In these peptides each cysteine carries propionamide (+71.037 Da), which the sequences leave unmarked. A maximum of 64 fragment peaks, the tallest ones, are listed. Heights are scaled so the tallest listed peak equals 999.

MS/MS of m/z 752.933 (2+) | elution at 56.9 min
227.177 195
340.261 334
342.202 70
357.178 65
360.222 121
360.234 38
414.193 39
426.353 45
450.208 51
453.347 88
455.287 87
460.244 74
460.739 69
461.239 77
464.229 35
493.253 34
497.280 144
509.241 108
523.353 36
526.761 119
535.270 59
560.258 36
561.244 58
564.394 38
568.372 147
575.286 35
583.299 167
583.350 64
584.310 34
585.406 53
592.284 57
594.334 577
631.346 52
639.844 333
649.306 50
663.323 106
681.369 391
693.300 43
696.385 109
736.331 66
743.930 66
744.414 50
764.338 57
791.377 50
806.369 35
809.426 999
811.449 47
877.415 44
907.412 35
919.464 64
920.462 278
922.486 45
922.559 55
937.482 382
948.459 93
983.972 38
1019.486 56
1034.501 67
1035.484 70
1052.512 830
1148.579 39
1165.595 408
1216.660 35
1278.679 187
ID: LLLLDQGASPHAAAK
Confidence in the match: almost certain
PTMs: none | Chemical formula: C67H113N19O20 | Calculated monoisotopic mass: 1503.8409 Da | Matched intensity: 80% | Bonds covered: 11 of 14 | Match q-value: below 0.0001 | Taxon: Homo sapiens | Stretches of unproven order: G7-A8, A13-K15
Annotated peaks: 227.177 = b2, 340.261 = b3, 342.202 = int LLD, 357.178 = int LDQ, 360.222 = y4, 453.347 = b4, 455.287 = int LLLD, 460.244 = y10-H2O(2+), 460.739 = y10-NH3(2+), 461.239 = y10-NH3(2+)+i, 497.280 = y5, 526.761 = y11(2+), 568.372 = b5, 583.299 = y12(2+), 594.334 = y6, 639.844 = y13(2+), 681.369 = y7, 696.385 = y14(2+), 743.930 = p-H2O(2+), 744.414 = p-NH3(2+), 809.426 = y9, 919.464 = y10-H2O, 920.462 = y10-NH3, 937.482 = y10, 1034.501 = y11-H2O, 1035.484 = y11-NH3, 1052.512 = y11, 1148.579 = y12-NH3, 1165.595 = y12, 1216.660 = b12, 1278.679 = y13

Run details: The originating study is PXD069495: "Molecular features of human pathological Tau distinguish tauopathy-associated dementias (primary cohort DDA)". Biological source: Homo sapiens. Sample conditions: material: cerebral cortex; clinical group: chronic traumatic encephalopathy; extract: sarkosyl-insoluble fraction. The digest was prepared with trypsin. MS/MS acquired on timsTOF Pro.